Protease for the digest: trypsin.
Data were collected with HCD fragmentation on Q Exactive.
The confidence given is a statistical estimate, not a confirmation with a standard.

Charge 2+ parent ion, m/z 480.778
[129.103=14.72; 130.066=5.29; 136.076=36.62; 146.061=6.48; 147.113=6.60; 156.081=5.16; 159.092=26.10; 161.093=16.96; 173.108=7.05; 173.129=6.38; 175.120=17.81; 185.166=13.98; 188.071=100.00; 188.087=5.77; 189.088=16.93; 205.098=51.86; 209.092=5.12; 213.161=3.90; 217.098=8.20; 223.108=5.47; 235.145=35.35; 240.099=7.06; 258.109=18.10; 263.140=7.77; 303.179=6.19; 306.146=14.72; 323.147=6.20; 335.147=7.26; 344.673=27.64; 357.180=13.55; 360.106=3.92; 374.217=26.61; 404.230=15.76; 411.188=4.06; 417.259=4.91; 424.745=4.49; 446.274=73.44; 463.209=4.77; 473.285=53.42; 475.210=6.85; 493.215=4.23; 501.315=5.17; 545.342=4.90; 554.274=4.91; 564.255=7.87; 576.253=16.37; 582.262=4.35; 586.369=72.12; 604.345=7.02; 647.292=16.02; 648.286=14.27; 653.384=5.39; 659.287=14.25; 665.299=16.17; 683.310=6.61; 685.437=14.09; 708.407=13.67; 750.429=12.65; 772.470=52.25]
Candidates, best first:
1. TSSVIVAGAR (99%)
Formula: C40H73N13O14 | Backbone bonds with an ion: 7 of 9 | Precursor neutral mass: 959.541 Da
Assigned peaks: y1 at 175.120, y3 at 303.179, y4 at 374.217, y5 at 473.285, y6 at 586.369, y7 at 685.437, y8 at 772.470, b2 at 189.088, b3-H2O at 258.109, b4-H2O at 357.180, a2 at 161.093